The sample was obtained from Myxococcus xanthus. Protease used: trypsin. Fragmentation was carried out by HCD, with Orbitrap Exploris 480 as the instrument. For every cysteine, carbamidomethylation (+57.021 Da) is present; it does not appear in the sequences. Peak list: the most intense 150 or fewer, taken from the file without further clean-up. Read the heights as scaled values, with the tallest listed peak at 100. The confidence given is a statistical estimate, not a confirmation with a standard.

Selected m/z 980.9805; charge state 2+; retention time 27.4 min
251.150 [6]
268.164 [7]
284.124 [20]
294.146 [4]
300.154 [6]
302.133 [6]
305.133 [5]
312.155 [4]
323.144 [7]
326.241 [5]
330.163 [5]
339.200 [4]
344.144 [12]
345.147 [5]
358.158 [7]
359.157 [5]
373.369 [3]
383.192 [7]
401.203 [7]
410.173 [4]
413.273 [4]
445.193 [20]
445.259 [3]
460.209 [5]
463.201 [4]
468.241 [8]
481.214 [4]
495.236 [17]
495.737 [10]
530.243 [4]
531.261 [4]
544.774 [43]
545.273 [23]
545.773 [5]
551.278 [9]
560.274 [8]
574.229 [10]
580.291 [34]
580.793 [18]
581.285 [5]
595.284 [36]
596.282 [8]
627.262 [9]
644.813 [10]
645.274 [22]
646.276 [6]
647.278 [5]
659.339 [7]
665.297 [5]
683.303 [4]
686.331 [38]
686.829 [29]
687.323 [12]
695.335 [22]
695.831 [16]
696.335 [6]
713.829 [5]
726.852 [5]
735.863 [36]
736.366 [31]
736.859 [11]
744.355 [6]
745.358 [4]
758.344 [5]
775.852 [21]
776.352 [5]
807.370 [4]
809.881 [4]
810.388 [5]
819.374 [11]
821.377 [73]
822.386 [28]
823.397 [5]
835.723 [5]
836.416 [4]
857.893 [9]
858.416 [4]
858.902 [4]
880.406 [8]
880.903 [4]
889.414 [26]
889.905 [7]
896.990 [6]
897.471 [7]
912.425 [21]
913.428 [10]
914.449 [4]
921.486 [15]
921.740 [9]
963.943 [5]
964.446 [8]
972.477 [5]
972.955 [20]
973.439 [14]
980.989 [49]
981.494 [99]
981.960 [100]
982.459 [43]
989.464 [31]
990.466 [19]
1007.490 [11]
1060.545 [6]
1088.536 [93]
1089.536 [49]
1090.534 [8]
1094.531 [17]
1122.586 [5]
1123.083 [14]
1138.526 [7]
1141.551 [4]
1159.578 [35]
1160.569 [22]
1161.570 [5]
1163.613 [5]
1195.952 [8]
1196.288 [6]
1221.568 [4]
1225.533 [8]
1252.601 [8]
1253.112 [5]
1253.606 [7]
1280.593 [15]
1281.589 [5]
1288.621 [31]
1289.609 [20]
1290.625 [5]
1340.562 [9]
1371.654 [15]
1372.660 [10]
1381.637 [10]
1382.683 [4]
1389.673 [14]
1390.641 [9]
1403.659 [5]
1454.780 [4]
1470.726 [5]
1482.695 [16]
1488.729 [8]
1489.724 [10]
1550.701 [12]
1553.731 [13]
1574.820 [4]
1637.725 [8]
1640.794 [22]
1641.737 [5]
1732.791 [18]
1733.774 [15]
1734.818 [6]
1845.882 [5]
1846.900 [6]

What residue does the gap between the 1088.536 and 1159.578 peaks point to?
The gap amounts to 71.042; the matching residue is alanine (A) at residue mass 71.037.

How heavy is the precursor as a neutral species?
By the relation M = (m/z − 1.00728) × 2, M is 1959.946 Da.

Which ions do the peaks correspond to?
972.477 [y9], 251.150 [b2], 595.284 [b5], 821.377 [b7], 989.464 [b9], 495.236 [b9++], 1088.536 [b10], 544.774 [b10++], 1159.578 [b11], 580.291 [b11++], 1288.621 [b12], 644.813 [b12++], 1389.673 [b13], 695.335 [b13++], 1488.729 [b14], 1732.791 [b16], 1845.882 [b17], 1141.551 [b11-H2O], 1371.654 [b13-H2O], 686.331 [b13-H2O++], 1470.726 [b14-H2O], 735.863 [b14-H2O++], 857.893 [b16-H2O++], 914.449 [b17-H2O++], 1060.545 [a10], 268.164 [int. PAV], 284.124 [int. AET-H2O], 300.154 [int. VAE], 302.133 [int. AET], 312.155 [int. ETV-H2O], 330.163 [int. ETV], 339.200 [int. PAVA], 344.144 [int. VED], 358.158 [int. EDL], 401.203 [int. VAET], 445.193 [int. TVED], 345.147 [int. VED isotope], 495.737 [b9++ isotope], 545.273 [b10++ isotope], 545.773 [b10++ 2nd isotope], 580.793 [b11++ isotope], 596.282 [b5 isotope], 686.829 [b13-H2O++ isotope], 695.831 [b13++ isotope], 696.335 [b13++ 2nd isotope], 736.366 [b14-H2O++ isotope], 822.386 [b7 isotope], 823.397 [b7 2nd isotope], 990.466 [b9 isotope], 1089.536 [b10 isotope], 1090.534 [b10 2nd isotope], 1372.660 [b13-H2O isotope], 1489.724 [b14 isotope], 1846.900 [b17 isotope]

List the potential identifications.
1. HLQTDPEPAVAETVEDLP 99%

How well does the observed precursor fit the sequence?
The theoretical m/z is 980.9786, which gives an error of +2.0 ppm.

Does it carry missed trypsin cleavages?
None were missed.

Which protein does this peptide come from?
histidine kinase (asgA476, Q50853), residues 188 to 205.

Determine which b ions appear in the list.
b2, b5, b7, b9, b10, b11, b12, b13, b14, b16 and b17.